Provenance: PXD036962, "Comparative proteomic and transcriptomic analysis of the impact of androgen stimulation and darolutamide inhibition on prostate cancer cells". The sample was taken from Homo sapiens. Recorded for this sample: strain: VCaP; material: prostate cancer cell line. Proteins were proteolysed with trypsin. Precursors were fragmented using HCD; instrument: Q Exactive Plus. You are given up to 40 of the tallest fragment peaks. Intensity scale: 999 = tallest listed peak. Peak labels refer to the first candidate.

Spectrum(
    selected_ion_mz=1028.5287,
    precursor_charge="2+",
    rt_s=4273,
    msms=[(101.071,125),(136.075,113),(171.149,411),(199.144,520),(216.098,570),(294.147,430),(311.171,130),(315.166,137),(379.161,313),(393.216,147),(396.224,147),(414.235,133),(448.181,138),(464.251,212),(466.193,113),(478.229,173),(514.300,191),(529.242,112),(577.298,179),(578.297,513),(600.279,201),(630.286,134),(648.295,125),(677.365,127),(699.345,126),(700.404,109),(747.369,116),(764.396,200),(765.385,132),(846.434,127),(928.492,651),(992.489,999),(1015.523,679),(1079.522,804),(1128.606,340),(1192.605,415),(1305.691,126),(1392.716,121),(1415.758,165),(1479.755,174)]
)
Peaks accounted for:
m/z 294.147: y2 +M[+15.9949]K
m/z 393.216: y3 +V
m/z 464.251: y4 +A
m/z 578.297: y5 +N
m/z 677.365: y6 +V
m/z 764.396: y7 +S
m/z 992.489: y9 +PM
m/z 1079.522: y10 +S
m/z 1192.605: y11 +L
m/z 1305.691: y12 +L
m/z 1392.716: y13 +S
m/z 1479.755: y14 +S
m/z 199.144: b2 +VV
m/z 414.235: b4 +SQ
m/z 577.298: b5 +Y
m/z 514.300: y5-CH4SO
m/z 747.369: y7-NH3
m/z 928.492: y9-CH4SO
m/z 1015.523: y10-CH4SO
m/z 1128.606: y11-CH4SO
m/z 1415.758: y14-CH4SO
m/z 396.224: b4-H2O
m/z 846.434: b8-H2O
m/z 171.149: a2
m/z 216.098: int(SQ)
m/z 315.166: int(VSQ)
m/z 379.161: int(SQY)
m/z 466.193: int(SQYS)
m/z 478.229: int(VSQY)
m/z 529.242: int(PMSVN)
m/z 600.279: int(PMSVNA)
m/z 101.071: imm(Q)
m/z 136.075: imm(Y)
Shortlist:
  VVSQYSSLLSPMSVNAVM[+15.9949]K, 0.99
Monoisotopic mass: 2055.0380 Da
Explained intensity: 92%
Backbone bonds with an ion: 14 of 18
Species: Homo sapiens
Measured neutral mass: 2055.043 Da